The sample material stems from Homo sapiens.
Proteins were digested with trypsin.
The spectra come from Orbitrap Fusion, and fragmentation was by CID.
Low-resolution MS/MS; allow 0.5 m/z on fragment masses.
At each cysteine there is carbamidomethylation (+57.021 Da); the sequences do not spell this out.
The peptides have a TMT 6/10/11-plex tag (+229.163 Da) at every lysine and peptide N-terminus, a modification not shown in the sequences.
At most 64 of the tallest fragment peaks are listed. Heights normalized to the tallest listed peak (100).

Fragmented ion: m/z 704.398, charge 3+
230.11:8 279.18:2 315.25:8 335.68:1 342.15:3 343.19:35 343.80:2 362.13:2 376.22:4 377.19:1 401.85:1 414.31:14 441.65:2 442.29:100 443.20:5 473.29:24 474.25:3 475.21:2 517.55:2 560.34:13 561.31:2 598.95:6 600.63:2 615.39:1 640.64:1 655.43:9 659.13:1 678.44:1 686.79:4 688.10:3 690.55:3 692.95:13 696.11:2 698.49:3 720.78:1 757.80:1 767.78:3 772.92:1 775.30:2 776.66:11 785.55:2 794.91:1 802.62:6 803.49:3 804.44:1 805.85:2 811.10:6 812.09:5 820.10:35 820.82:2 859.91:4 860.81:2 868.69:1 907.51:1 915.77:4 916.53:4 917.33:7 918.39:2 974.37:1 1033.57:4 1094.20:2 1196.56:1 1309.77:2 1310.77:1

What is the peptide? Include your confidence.
- ELSFVLDYINQSPK - very strong, 99%

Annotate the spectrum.
376.22 [y1+], 377.19 [y1+ 13C], 473.29 [y2+], 474.25 [y2+ 13C], 560.34 [y3+], 561.31 [y3+ 13C], 598.95 [b8++], 655.43 [b9++], 698.49 [precursor-H2O+++], 776.66 [b11++], 811.10 [b12-H2O++], 820.10 [b12++], 1033.57 [b7+]

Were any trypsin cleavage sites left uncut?
Zero.

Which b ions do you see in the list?
b7, b8, b9, b11 and b12.

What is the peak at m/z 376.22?
The peak at m/z 376.22 is y1+: the last residue (K), charge 1+.

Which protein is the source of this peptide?
WD repeat-containing protein 75 (WDR75, Q8IWA0), residues 146 to 159.